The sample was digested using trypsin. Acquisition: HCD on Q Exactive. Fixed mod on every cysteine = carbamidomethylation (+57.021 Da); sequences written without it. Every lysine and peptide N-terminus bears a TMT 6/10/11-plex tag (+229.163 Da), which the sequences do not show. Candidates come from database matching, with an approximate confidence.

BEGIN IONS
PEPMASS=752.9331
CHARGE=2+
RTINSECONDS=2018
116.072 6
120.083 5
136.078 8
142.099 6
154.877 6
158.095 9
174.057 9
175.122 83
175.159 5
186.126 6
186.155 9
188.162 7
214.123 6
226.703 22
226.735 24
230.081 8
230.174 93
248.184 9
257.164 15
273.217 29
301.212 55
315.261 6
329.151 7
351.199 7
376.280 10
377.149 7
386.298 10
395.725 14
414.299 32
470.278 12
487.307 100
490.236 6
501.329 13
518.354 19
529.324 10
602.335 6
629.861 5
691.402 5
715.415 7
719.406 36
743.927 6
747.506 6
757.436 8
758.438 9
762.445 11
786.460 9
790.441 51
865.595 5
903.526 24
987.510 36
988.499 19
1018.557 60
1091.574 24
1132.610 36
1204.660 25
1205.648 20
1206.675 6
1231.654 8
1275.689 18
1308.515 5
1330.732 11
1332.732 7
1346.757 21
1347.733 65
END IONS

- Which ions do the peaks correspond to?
  175.122  y1
487.307  y4
602.335  y5
715.415  y6
786.460  y7
1091.574  y9
1204.660  y10
301.212  b1
414.299  b2
501.329  b3
719.406  b4
790.441  b5
903.526  b6
1018.557  b7
1132.610  b8
1231.654  b9
1330.732  b10
158.095  y1-NH3
257.164  y2-NH3
470.278  y4-NH3
987.510  y8-NH3
273.217  a1
386.298  a2
691.402  a4
762.445  a5
743.927  precursor-H2O²⁺
186.126  internal NV-CO
214.123  internal NV
230.081  internal DN
329.151  internal DNV
377.149  internal SW[+31.9898]A
490.236  internal LSW[+31.9898]A
230.174  tag ion
988.499  y8-NH3+i
1205.648  y10+i

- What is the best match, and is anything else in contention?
  ALSW[+31.9898]AIDNVVR
Chance of being right: 90%